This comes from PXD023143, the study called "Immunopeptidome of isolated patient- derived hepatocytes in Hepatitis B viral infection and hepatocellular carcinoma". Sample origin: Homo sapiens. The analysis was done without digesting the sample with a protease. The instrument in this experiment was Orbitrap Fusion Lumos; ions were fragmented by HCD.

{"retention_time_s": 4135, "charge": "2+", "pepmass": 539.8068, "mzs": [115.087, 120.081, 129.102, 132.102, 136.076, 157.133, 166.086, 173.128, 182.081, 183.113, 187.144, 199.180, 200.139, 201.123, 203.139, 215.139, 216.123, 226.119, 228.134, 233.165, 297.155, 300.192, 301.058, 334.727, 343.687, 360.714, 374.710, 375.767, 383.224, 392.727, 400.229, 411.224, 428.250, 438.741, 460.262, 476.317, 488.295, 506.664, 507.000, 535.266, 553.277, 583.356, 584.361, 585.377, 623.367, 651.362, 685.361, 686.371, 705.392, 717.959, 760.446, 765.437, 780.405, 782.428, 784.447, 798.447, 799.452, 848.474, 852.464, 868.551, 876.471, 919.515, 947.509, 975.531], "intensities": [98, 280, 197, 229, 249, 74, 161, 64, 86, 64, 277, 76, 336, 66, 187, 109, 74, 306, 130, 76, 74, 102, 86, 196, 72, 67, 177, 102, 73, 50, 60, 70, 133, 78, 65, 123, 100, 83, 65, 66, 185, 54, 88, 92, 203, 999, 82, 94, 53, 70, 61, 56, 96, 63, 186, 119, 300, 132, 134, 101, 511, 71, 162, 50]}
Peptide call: LRFAYPQAL (prob. 99%)
PTMs: none | Elemental formula: C52H79N13O12 | Monoisotopic mass: 1077.5971 Da | Matched intensity: 41% | Bonds covered: 5 of 8 | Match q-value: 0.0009 | From protein: Solute carrier family 22 member 7 (SLC22A7, Q9Y694)
What each peak is: 120.08 Imm-F | 132.10 y1 | 136.08 Imm-Y | 203.14 y2 | 297.16 PQA internal | 374.71 b6²⁺ | 411.22 y4-NH3 | 428.25 y4 | 438.74 b7²⁺ | 488.30 b4 | 623.37 a5 | 651.36 b5 | 848.47 a7 | 876.47 b7 | 919.52 a8 | 947.51 b8
Another precursor seems to contribute: NLFNKYPAL (2+, m/z 540.30): 228.13 b2 | 300.19 y3 | 705.39 y6 | 780.41 b6 | 852.46 y7